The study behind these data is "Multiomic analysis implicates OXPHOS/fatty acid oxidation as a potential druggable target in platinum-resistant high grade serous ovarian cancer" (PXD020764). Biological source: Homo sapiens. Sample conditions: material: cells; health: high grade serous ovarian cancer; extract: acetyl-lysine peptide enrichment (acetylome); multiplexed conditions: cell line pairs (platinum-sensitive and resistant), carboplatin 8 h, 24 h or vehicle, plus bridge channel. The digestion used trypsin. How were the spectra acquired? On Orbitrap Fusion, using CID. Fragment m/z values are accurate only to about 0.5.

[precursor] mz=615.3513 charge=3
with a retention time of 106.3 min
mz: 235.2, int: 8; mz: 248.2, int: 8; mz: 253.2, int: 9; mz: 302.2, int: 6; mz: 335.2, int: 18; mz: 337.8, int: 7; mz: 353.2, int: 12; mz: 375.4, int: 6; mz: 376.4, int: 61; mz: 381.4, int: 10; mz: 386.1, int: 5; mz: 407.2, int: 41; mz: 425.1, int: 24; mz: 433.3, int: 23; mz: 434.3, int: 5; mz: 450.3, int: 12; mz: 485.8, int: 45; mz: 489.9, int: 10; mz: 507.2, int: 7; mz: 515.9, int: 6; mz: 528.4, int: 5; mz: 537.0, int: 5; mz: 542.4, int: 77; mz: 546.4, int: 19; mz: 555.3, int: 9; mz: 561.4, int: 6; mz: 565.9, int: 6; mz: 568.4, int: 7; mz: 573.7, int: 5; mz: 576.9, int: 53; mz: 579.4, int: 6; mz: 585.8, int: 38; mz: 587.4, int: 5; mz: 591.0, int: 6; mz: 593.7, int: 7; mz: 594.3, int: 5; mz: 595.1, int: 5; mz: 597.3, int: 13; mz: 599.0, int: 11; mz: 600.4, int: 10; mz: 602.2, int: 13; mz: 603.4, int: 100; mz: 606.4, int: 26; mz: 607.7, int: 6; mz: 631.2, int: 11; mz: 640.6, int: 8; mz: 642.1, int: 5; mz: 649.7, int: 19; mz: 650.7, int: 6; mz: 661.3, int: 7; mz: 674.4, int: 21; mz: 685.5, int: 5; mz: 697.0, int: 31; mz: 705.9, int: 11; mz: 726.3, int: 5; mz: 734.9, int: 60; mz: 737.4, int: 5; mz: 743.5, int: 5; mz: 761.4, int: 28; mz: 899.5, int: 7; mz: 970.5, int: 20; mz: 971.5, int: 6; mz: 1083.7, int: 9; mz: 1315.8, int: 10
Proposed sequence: [+229.1629]-GFGFGGFAISAGK[+42.0106]K[+229.1629], probability 99%
PTMs: a TMT 6/10/11-plex tag on the N-terminus, acetylation on K13 and a TMT 6/10/11-plex tag on K14
Calculated mass: 1843.0398 Da
Intensity explained: 62%
Backbone bonds with an ion: 8 of 13
Source protein: ATP-dependent RNA helicase DDX42 (DDX42, Q86XP3)
Residues: 13-26
Species: Homo sapiens
Neutral mass: 1843.032 Da
Order not fixed by the main ion series: G1-F2, G3-F7
Ion assignments: {"y3": 603.4, "b9(2+)": 542.4, "y1": 376.4, "b13(2+)": 734.9, "b10-H2O(2+)": 576.9, "b8(2+)": 485.8, "b10(2+)": 585.8, "y12-H2O(2+)": 697.0, "y5": 761.4, "y4": 674.4, "b8": 970.5, "y2": 546.4, "b12(2+)": 649.7, "b7(2+)": 450.3, "y12(2+)": 705.9, "y5(2+)": 381.4, "b9": 1083.7, "b7": 899.5, "y4(2+)": 337.8, "y3(2+)": 302.2, "b8+i": 971.5, "y2-H2O": 528.4, "y5-H2O": 743.5}